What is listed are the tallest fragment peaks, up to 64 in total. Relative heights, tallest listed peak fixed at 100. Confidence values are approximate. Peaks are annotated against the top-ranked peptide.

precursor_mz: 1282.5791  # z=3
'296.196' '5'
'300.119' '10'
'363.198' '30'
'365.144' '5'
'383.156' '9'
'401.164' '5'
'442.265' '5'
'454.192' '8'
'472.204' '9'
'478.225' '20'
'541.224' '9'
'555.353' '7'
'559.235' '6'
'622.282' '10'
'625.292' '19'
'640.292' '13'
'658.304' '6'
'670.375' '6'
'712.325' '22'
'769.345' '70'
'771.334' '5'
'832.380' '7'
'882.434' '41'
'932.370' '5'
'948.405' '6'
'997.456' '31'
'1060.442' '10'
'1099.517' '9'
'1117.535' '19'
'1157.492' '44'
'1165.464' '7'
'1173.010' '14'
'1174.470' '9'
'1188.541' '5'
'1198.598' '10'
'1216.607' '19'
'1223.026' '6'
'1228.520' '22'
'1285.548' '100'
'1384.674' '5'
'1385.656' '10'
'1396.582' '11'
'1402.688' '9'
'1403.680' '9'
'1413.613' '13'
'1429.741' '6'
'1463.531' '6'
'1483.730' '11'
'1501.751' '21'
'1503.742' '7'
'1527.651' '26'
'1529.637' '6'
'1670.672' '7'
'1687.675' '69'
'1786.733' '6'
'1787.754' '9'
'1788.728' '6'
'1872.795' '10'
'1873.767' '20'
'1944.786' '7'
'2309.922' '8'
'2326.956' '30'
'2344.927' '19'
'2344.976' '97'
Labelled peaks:
- 363.198: y3
- 478.225: y4
- 625.292: y5
- 712.325: y6
- 769.345: y7
- 882.434: y8
- 997.456: y9
- 1157.492: y10
- 1228.520: y11
- 1285.548: y12
- 1413.613: y13
- 1527.651: y14
- 1687.675: y15
- 1786.733: y16
- 1873.767: y17
- 2344.976: y22
- 442.265: b4
- 555.353: b5
- 670.375: b6
- 1117.535: b11
- 1216.607: b12
- 1402.688: b13
- 1501.751: b14
- 1396.582: y13-NH3
- 2326.956: y22-H2O
- 1529.637: y29-NH3++
- 296.196: b3-H2O
- 1099.517: b11-H2O
- 1198.598: b12-H2O
- 1384.674: b13-H2O
- 1385.656: b13-NH3
- 1483.730: b14-H2O
- 300.119: internal-PDS
- 401.164: internal-PDST
- 472.204: internal-PDSTA
- 559.235: internal-PDSTAS
- 1403.680: b13 13C
Likeliest peptide: VTLQLDTGSSDVWVPDSTASVC[+57.0215]NQGAC[+57.0215]DLGSFDTSR
Assignment confidence: 0.99
Close rivals: -
Theoretical neutral mass: 3844.7156 Da; Precursor error: -0.0 ppm; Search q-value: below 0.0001; Precursor neutral mass: 3844.715 Da; Residues whose order the peaks leave open: V1-Q4, T7-D11, P15-A19, T34-R36

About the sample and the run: Sample source (organism): Sordaria macrospora. Sample conditions: strain: R19027 (wild type); genotype: wild type; genome: PRJNA391581; material: mycelium; time: 7 days; medium: BMM liquid medium; method: trypsin digestion, pH 8. Enzyme used for proteolysis: trypsin.